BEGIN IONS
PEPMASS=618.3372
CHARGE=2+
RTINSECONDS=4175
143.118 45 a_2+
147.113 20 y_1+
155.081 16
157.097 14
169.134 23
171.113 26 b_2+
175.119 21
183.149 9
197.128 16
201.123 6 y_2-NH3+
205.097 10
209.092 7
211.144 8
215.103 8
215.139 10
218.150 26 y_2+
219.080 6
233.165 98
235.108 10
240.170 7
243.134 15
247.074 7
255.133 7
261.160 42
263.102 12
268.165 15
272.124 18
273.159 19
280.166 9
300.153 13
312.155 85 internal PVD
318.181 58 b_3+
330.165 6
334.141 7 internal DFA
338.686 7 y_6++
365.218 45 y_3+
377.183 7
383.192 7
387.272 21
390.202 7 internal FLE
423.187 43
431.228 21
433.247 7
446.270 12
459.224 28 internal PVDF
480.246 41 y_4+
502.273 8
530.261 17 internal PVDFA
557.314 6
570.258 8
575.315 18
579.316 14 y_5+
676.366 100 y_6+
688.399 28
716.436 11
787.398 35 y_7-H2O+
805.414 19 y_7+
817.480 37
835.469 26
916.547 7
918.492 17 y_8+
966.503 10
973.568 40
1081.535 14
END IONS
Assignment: GLFLEPVDFAK, 99%
Mass error: +0.1 ppm | Intensity explained: 44% | From protein: Pyruvate carboxylase (MMYC01_202948, A0A175WCZ7) | Protein positions: 988-998 | Taxon: Madurella mycetomatis | Cleavage: one end was not made by the enzyme

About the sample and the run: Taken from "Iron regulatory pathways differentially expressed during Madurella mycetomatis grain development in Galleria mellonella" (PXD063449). The analysed material came from Madurella mycetomatis. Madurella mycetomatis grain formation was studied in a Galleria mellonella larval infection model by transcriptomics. Conditions of this sample: strain: MM55; material: mycelia; treatment: iron limitation; time: 7 days; medium: iron-deplete yeast nitrogen base with glucose and glutamine, pH 6.5; extract: SDS lysate, FASP tryptic digest. Protein digestion was performed with trypsin. Tandem mass spectra were obtained on Q Exactive by means of HCD fragmentation.